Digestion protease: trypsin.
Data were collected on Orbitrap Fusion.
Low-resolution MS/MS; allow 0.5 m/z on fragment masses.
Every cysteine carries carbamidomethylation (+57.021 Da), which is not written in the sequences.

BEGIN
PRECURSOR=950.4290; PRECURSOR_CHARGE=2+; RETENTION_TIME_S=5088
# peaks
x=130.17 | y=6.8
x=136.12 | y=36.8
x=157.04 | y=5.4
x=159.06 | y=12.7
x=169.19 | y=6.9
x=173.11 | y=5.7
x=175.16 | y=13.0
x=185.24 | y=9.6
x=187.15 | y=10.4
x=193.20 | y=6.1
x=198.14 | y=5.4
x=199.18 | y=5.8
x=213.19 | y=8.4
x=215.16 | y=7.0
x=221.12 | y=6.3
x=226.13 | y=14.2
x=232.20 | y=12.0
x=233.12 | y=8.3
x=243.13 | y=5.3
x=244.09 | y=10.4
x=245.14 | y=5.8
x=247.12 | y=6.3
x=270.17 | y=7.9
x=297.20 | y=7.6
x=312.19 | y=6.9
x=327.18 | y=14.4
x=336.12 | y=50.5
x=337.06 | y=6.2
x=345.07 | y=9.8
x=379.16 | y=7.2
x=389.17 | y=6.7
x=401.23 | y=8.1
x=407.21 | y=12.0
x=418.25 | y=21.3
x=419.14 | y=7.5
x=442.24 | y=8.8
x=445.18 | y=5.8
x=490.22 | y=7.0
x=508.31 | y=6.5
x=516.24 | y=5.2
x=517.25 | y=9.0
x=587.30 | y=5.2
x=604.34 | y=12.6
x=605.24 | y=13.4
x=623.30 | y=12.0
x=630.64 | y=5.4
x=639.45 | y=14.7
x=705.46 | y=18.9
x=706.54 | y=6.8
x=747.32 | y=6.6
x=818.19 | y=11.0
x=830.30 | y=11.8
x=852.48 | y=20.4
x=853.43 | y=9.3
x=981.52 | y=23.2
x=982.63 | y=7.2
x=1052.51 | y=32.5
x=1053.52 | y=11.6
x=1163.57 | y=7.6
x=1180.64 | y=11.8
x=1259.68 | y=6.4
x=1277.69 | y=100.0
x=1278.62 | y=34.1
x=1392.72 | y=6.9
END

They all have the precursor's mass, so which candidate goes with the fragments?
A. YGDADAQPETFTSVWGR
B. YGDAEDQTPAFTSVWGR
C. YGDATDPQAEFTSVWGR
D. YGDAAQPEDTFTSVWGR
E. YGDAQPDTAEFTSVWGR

The peptide is YGDATDPQAEFTSVWGR (C). Count of matched b and y ions: 12 for A, 11 for B, 19 for C, 11 for D and 13 for E.

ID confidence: firm
Identified fragments: imm W 159.06 | y1 175.16 | a2 193.20 | y2-NH3 215.16 | b2 221.12 | y2 232.20 | b3 336.12 | a4 379.16 | b4-H2O 389.17 | y3-NH3 401.23 | b4 407.21 | y3 418.25 | y3 iso1 419.14 | b5-H2O 490.22 | b5 508.31 | y4 517.25 | y5-NH3 587.30 | y5 604.34 | b6-H2O 605.24 | b6 623.30 | y11 2+ 639.45 | y6 705.46 | y6 iso1 706.54 | y13 2+ 747.32 | b8-H2O 830.30 | y7 852.48 | y7 iso1 853.43 | y8 981.52 | y8 iso1 982.63 | y9 1052.51 | y9 iso1 1053.52 | y10-NH3 1163.57 | y10 1180.64 | y11-H2O 1259.68 | y11 1277.69 | y11 iso1 1278.62 | y12 1392.72